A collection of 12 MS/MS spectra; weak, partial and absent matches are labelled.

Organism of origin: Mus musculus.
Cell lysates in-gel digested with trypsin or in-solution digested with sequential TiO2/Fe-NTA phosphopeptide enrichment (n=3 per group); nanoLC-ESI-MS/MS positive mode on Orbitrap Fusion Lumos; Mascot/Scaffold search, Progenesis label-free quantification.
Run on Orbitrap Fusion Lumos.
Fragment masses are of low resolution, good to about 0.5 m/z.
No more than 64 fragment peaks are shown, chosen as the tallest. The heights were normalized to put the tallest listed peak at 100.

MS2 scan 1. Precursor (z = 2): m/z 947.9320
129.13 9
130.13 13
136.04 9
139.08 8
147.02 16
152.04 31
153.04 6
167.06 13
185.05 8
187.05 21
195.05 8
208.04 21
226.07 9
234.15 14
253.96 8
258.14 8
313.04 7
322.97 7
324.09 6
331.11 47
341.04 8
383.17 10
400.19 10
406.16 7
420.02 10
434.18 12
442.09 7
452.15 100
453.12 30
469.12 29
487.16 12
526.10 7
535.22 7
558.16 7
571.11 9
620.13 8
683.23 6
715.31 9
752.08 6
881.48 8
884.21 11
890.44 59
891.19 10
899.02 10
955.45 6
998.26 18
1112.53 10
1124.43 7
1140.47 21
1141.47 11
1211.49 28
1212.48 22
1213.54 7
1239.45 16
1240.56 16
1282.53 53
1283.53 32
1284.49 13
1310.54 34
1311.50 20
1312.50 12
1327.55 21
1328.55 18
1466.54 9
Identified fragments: 147.02: y1, 234.15: y2, 331.11: y3, 187.05: b2, 258.14: b3, 715.31: b7, 998.26: b10, 535.22: b11^2, 1140.47: b12, 1239.45: b13, 1310.54: b14, 313.04: y3-18, 400.19: y4-98, 487.16: y5-98, 558.16: y6-98, 341.04: b4-18, 1466.54: b16-98, 1211.49: a13, 1282.53: a14, 899.02: prec-98^2, 1141.47: b12 13C, 1311.50: b14 13C
ID: GEATAERPGEAAVASS(ph)PSK [95%]

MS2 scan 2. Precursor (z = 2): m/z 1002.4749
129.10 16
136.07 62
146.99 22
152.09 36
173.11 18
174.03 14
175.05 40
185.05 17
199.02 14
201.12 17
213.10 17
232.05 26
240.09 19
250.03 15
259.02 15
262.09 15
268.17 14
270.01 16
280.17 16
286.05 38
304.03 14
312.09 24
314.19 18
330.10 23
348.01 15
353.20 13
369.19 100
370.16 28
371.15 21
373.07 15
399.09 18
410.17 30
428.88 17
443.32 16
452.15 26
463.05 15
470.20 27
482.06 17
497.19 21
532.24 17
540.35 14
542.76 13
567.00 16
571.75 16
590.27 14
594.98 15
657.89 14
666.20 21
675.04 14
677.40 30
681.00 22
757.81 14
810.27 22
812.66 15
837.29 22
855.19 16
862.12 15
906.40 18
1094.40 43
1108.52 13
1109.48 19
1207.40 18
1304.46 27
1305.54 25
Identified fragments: -
ID: none found

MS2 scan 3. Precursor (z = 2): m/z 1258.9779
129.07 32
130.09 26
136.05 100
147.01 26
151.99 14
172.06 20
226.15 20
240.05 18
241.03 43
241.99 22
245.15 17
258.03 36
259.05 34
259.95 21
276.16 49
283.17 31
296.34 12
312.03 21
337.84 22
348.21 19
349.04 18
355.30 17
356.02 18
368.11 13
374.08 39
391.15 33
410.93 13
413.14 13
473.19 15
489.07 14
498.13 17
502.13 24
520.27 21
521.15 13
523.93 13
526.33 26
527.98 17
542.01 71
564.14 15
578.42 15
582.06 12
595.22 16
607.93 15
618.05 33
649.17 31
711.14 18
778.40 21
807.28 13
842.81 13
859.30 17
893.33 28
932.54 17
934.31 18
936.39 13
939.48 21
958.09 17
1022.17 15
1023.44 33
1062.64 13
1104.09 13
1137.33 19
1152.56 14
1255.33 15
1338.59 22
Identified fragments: -
ID: no reliable match

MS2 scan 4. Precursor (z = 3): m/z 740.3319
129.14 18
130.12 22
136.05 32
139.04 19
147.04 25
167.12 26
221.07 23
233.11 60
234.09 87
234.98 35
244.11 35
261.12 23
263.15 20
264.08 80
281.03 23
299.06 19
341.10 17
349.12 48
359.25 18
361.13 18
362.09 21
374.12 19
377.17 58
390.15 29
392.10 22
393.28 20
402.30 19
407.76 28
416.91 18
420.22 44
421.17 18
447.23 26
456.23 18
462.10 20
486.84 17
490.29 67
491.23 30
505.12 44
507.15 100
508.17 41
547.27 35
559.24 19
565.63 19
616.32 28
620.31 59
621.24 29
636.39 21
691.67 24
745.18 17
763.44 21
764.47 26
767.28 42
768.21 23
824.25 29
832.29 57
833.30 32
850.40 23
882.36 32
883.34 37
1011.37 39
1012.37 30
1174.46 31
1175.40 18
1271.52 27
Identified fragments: 147.04: y1, 234.09: y2, 349.12: y3, 420.22: y4, 507.15: y5, 620.31: y6, 767.28: y7, 882.36: y8, 1011.37: y9, 1174.46: y10, 1271.52: y11, 636.39: y11^2, 362.09: b3, 129.14: y1-18, 130.12: y1-17, 167.12: b2-98, 264.08: b3-98, 377.17: b4-98, 490.29: b5-98, 547.27: b6-98, 763.44: b8-98, 850.40: b9-98, 136.05: imm. Y, 491.23: b5-98 13C, 508.17: y5 13C, 621.24: y6 13C, 768.21: y7 13C, 1012.37: y9 13C, 1175.40: y10 13C
ID: S(ph)PPLLGSESPYEDFLSADSK [65%] / SPPLLGSES(ph)PYEDFLSADSK [25%] / SPPLLGS(ph)ESPYEDFLSADSK [5%]
These differ only in where the modification sits.

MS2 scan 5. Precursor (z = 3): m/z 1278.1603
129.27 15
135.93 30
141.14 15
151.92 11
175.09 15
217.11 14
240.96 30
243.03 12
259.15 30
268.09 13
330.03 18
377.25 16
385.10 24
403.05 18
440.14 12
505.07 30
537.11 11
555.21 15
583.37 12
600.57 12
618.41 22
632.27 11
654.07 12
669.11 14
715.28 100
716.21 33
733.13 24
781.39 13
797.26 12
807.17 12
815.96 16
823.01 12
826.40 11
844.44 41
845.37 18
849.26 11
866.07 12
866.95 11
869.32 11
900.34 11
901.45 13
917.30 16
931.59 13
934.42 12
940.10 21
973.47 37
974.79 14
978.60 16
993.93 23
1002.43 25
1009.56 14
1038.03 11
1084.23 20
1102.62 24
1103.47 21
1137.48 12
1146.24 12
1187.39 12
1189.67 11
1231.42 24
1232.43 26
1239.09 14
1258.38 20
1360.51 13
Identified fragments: -
ID: no peptide assigned

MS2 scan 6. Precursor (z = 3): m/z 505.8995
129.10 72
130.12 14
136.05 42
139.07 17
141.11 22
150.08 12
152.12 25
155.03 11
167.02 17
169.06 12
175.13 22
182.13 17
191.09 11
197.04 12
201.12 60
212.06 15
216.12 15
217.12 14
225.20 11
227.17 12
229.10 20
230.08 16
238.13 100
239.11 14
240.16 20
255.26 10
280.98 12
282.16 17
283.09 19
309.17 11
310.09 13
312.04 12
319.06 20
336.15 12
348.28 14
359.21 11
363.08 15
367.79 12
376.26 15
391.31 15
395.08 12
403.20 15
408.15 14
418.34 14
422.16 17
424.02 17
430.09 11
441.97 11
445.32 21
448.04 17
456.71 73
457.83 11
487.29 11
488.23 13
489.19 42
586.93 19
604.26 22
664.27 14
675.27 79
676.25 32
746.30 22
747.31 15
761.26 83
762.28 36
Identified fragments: 175.13: y1, 319.06: y3, 229.10: b2, 664.27: y6-98, 201.12: a2
ID: VEQATKPS(ph)FESGR [80%] / VEQATKPSFES(ph)GR [15%]
These differ only in where the modification sits.

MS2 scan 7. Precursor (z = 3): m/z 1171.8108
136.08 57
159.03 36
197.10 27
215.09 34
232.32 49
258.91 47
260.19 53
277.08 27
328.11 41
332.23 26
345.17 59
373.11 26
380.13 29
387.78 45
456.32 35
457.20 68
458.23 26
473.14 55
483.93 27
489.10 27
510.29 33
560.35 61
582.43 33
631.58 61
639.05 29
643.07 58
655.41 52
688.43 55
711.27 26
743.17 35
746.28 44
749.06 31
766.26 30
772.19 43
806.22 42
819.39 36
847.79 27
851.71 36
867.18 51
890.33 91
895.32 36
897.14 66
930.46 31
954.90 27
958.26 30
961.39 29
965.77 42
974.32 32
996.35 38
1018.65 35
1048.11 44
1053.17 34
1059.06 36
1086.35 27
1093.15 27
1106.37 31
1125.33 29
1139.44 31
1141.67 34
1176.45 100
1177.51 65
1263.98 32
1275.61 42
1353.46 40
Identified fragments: 232.32: y2, 345.17: y3, 473.14: y4, 560.35: y5, 688.43: y6, 819.39: y7, 890.33: y8, 1018.65: y9, 1176.45: y11, 1275.61: y12, 215.09: b2, 328.11: b3, 457.20: b4, 958.26: b8, 961.39: b15^2, 197.10: b2-18, 847.79: b14-98^2, 1139.44: prec-98^3, 458.23: b4 13C, 1177.51: y11 13C
ID: VDIEENEEIS(ph)S(ph)EEEEETSVSAQAMQSQIGR [30%] / VDIEENEEISS(ph)EEEEETS(ph)VSAQAMQSQIGR [20%] / VDIEENEEIS(ph)SEEEEETS(ph)VSAQAMQSQIGR [20%] / VDIEENEEISS(ph)EEEEET(ph)SVSAQAMQSQIGR [5%]
These differ only in where the modification sits.

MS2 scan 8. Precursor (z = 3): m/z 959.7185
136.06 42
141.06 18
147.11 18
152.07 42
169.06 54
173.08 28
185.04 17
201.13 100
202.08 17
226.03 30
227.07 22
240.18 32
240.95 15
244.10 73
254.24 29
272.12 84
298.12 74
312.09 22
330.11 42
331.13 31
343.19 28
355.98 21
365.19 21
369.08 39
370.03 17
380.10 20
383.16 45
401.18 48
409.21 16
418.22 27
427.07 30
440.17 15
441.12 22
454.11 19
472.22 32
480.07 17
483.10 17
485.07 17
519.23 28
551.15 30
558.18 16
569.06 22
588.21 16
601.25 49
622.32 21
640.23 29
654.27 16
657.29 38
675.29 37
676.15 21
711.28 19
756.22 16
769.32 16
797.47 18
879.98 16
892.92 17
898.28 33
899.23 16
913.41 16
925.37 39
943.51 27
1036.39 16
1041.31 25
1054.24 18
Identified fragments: -
ID: unknown

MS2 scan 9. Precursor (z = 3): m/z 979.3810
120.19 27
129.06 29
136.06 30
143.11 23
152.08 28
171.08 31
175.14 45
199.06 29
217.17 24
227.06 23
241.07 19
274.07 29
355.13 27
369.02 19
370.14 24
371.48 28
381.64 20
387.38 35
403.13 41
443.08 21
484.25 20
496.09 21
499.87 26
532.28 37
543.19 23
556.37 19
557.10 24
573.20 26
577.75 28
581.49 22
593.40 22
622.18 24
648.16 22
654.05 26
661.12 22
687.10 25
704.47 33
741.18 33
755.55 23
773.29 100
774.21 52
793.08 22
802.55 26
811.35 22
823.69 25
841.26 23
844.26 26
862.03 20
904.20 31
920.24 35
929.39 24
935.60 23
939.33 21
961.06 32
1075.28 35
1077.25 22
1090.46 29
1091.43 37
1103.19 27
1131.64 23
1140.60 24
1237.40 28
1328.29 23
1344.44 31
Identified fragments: 175.14: y1, 274.07: y2, 403.13: y3, 532.28: y4, 1075.28: y9, 171.08: b2, 648.16: b7, 1344.44: b15, 773.29: y7-98, 387.38: y7-98^2, 920.24: y8-98, 1090.46: y10-98, 1237.40: y11-98, 573.20: b6-18, 143.11: a2, 120.19: imm. F, 774.21: y7-98 13C
ID: AVFGESGGGGGS(ph)GEDEQFLGFGS(ph)DEEVR [50%] / AVFGES(ph)GGGGGSGEDEQFLGFGS(ph)DEEVR [40%]
These differ only in where the modification sits.

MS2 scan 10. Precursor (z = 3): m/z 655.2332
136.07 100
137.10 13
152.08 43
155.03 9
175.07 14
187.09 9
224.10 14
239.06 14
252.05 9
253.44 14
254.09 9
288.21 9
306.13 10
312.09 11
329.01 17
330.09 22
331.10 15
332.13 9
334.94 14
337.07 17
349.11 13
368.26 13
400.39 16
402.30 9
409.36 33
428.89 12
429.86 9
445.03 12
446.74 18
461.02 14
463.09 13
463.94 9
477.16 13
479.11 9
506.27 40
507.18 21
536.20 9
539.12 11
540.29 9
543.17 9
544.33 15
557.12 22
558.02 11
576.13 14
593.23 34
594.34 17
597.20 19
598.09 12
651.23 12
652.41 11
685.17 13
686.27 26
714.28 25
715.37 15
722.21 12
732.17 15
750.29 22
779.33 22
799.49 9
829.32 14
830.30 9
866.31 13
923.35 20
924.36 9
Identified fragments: 175.07: y1, 409.36: y3, 506.27: y4, 722.21: y6, 779.33: y7, 866.31: y8, 239.06: b2, 686.27: b12^2, 576.13: b5-98, 544.33: b10-98^2, 479.11: a4, 254.09: b4^2 or y4^2, 593.23: y5 or b10^2
ID: THS(ph)TS(ph)SS(ph)IGSGESPFSR [30%] / THS(ph)TSS(ph)S(ph)IGSGESPFSR [15%] / THST(ph)S(ph)SS(ph)IGSGESPFSR [10%] / THS(ph)TS(ph)S(ph)SIGSGESPFSR [10%]
These differ only in where the modification sits.

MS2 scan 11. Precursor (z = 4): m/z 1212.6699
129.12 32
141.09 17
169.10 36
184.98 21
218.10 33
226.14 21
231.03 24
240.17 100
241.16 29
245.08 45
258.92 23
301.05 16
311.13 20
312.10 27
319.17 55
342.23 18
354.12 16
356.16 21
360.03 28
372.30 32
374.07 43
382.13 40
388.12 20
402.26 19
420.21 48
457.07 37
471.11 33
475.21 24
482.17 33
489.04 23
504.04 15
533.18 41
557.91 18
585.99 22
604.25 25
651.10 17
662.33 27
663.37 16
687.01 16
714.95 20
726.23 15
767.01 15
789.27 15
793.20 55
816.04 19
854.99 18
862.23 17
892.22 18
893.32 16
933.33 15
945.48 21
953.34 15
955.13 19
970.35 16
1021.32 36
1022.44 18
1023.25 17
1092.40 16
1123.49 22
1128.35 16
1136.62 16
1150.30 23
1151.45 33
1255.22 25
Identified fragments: -
ID: unassigned

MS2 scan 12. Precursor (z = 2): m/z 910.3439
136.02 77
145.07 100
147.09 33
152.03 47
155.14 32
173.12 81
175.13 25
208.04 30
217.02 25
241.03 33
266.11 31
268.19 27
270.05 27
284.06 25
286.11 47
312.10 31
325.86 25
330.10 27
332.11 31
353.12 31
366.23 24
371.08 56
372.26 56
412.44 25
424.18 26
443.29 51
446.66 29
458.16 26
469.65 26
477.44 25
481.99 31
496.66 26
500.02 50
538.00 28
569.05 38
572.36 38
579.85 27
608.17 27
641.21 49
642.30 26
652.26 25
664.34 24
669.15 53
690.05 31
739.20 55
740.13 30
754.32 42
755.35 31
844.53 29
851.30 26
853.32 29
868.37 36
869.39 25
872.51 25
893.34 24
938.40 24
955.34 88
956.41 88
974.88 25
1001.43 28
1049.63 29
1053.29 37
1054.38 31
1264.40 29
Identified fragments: 147.09: y1, 1264.40: y11, 173.12: b2, 669.15: b6, 443.29: y5-98, 572.36: y6-98, 739.20: y7-98, 155.14: b2-18, 371.08: b4-98, 458.16: b5-98, 538.00: b5-18, 853.32: b8-17, 145.07: a2, 312.10: a3, 740.13: y7-98 13C
ID: TAS(ph)ESISNLS(ph)EAGS(ph)VK [65%] / TASES(ph)ISNLS(ph)EAGS(ph)VK [20%] / T(ph)ASESISNLS(ph)EAGS(ph)VK [5%]
These differ only in where the modification sits.